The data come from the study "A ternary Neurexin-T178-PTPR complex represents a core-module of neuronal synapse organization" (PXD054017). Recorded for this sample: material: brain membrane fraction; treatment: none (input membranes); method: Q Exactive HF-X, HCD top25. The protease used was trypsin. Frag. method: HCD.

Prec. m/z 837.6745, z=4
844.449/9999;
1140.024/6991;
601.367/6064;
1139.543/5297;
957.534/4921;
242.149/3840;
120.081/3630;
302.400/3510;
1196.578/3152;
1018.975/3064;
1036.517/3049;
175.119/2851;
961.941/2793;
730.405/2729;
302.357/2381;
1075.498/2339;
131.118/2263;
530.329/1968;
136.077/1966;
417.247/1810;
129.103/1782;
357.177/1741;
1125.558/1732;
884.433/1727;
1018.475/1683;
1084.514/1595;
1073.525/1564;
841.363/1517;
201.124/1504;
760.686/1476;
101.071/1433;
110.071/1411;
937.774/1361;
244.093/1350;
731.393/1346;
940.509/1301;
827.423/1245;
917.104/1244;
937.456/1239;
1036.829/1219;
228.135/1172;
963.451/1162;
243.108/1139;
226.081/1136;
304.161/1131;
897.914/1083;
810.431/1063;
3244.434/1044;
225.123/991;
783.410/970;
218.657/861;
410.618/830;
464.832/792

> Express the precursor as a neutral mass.
The calculation (m/z − 1.00728) × 4 returns 3346.669 Da.

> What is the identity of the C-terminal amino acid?
R, that is, arginine.

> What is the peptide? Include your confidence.
LQDLADRVVDASEDEHELNQLLNEALLER (confidence 0.99)

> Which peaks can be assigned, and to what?
844.449: y7, 601.367: y5, 1139.543: b20^2+, 957.534: y8, 242.149: b2, 1018.975: b18^2+ isotope, 175.119: y1, 961.941: b17^2+, 730.405: y6, 1075.498: b19^2+, 530.329: y4, 417.247: y3, 357.177: b3, 1018.475: b18^2+, 101.071: Imm-Q, 110.071: Imm-H, 244.093: internal-QD, 940.509: y8-NH3, 827.423: y7-NH3, 228.135: internal-LN, 243.108: internal-NQ, 304.161: y2, 225.123: b2-NH3

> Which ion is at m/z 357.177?
The ion b3 accounts for m/z 357.177: the first 3 residues (LQD), charge 1+.

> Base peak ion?
m/z 844.449 is identified as y7, representing the last 7 residues (NEALLER), charge 1+.

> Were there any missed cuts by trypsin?
Yes: after R7 (1 in all).